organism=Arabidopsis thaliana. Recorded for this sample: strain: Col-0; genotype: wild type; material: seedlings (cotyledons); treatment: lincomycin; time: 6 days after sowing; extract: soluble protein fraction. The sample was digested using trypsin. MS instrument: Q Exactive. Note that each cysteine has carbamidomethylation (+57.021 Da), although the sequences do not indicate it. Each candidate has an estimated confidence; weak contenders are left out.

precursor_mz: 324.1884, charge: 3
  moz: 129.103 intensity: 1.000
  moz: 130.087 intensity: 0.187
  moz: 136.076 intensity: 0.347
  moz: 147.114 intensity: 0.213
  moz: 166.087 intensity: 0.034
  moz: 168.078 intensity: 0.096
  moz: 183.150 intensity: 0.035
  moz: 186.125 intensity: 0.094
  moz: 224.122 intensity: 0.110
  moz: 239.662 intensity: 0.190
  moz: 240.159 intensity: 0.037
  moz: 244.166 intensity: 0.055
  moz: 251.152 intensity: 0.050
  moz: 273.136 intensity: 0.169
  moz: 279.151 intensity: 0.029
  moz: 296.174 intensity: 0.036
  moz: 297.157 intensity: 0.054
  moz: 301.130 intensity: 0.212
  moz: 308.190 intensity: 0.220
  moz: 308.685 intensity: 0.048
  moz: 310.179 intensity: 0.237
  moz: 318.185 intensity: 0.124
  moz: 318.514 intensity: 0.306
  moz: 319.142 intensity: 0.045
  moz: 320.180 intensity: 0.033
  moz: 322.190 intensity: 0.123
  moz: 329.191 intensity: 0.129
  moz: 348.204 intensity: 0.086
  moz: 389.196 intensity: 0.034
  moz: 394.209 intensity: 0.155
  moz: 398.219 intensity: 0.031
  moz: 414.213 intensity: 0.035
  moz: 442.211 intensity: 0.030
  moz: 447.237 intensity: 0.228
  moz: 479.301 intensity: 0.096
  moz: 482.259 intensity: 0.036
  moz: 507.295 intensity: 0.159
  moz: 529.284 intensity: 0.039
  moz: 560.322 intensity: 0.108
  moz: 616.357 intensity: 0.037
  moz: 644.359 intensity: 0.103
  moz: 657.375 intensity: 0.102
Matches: {"QGKPLHYK": "99%"}
Formula: C45H71N13O11
Monoisotopic mass: 969.5396 Da
Error: +3.9 ppm
Matched intensity: 81%
Bond coverage: 5 of 7
Protein: Peptidyl-prolyl cis-trans isomerase CYP19-1 (CYP19-1, Q38900)
Protein's organism: Arabidopsis thaliana
Stretches of unproven order: Q1-K3
Marked peaks:
  moz: 129.103 intensity: 1.000 assignment: y1-H2O
  moz: 130.087 intensity: 0.187 assignment: y1-NH3
  moz: 136.076 intensity: 0.347 assignment: imm. Y
  moz: 147.114 intensity: 0.213 assignment: y1
  moz: 166.087 intensity: 0.034 assignment: ?
  moz: 168.078 intensity: 0.096 assignment: b2-H2O
  moz: 183.150 intensity: 0.035 assignment: ?
  moz: 186.125 intensity: 0.094 assignment: internal GK
  moz: 224.122 intensity: 0.110 assignment: y3(2+)
  moz: 239.662 intensity: 0.190 assignment: ?
  moz: 240.159 intensity: 0.037 assignment: ?
  moz: 244.166 intensity: 0.055 assignment: ?
  moz: 251.152 intensity: 0.050 assignment: internal LH
  moz: 273.136 intensity: 0.169 assignment: internal HY-CO
  moz: 279.151 intensity: 0.029 assignment: ?
  moz: 296.174 intensity: 0.036 assignment: b3-H2O
  moz: 297.157 intensity: 0.054 assignment: b3-NH3
  moz: 301.130 intensity: 0.212 assignment: internal HY
  moz: 308.190 intensity: 0.220 assignment: ?
  moz: 308.685 intensity: 0.048 assignment: ?
  moz: 310.179 intensity: 0.237 assignment: y2
  moz: 318.185 intensity: 0.124 assignment: p-H2O(3+)
  moz: 318.514 intensity: 0.306 assignment: p-NH3(3+)
  moz: 319.142 intensity: 0.045 assignment: ?
  moz: 320.180 intensity: 0.033 assignment: ?
  moz: 322.190 intensity: 0.123 assignment: b6-H2O(2+)
  moz: 329.191 intensity: 0.129 assignment: y5(2+)
  moz: 348.204 intensity: 0.086 assignment: internal PLH
  moz: 389.196 intensity: 0.034 assignment: ?
  moz: 394.209 intensity: 0.155 assignment: b4-NH3
  moz: 398.219 intensity: 0.031 assignment: ?
  moz: 414.213 intensity: 0.035 assignment: internal LHY
  moz: 442.211 intensity: 0.030 assignment: ?
  moz: 447.237 intensity: 0.228 assignment: y3
  moz: 479.301 intensity: 0.096 assignment: ?
  moz: 482.259 intensity: 0.036 assignment: ?
  moz: 507.295 intensity: 0.159 assignment: b5-NH3
  moz: 529.284 intensity: 0.039 assignment: ?
  moz: 560.322 intensity: 0.108 assignment: y4
  moz: 616.357 intensity: 0.037 assignment: ?
  moz: 644.359 intensity: 0.103 assignment: b6-NH3
  moz: 657.375 intensity: 0.102 assignment: y5